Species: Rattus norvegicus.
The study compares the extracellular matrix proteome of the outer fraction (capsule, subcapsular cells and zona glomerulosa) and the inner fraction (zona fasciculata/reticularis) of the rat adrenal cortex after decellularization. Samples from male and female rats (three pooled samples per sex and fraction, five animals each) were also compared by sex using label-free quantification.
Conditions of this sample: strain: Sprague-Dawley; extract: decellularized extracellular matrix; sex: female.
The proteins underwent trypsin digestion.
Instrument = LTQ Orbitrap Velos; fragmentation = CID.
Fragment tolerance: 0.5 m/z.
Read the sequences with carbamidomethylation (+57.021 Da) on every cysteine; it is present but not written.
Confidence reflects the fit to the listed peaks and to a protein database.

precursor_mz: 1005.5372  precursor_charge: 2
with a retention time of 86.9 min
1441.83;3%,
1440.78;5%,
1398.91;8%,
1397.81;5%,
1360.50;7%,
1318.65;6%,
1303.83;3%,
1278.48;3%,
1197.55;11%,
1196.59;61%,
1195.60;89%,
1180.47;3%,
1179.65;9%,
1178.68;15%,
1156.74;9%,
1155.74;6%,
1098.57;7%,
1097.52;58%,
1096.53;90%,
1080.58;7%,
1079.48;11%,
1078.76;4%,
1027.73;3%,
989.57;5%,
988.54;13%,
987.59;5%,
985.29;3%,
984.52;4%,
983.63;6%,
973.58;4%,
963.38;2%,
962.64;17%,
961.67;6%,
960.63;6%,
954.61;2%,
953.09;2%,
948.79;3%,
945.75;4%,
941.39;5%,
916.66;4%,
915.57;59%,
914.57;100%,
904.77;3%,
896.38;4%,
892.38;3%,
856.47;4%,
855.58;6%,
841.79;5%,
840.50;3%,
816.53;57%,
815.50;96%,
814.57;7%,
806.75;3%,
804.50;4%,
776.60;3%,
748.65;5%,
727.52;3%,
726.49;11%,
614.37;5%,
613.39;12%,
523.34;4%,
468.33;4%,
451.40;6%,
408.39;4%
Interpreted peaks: 815.50 is y8; 914.57 is y9 +V; 1027.73 is y10 +I; 1155.74 is y11 +Q; 1397.81 is y13 +LE; 726.49 is b7; 855.58 is b8 +E; 983.63 is b9 +Q; 1096.53 is b10 +I; 1195.60 is b11 +V; 1079.48 is b10-NH3; 1178.68 is b11-NH3; 613.39 is b6 or y6-H2O; 727.52 is b7 iso1; 816.53 is y8 iso1; 856.47 is b8 iso1; 915.57 is y9 iso1; 984.52 is b9 iso1; 1080.58 is b10-NH3 iso1; 1097.52 is b10 iso1; 1179.65 is b11-NH3 iso1; 1196.59 is b11 iso1
Leading candidate: NANPSELEQIVPSPAFILA
Match probability: 0.90
Lower-ranked matches: none
Modifications: none
Matched intensity: 77%
Cleavages seen: 6 of 18
Observed mass: 2009.060 Da
Specificity: one end was not made by the enzyme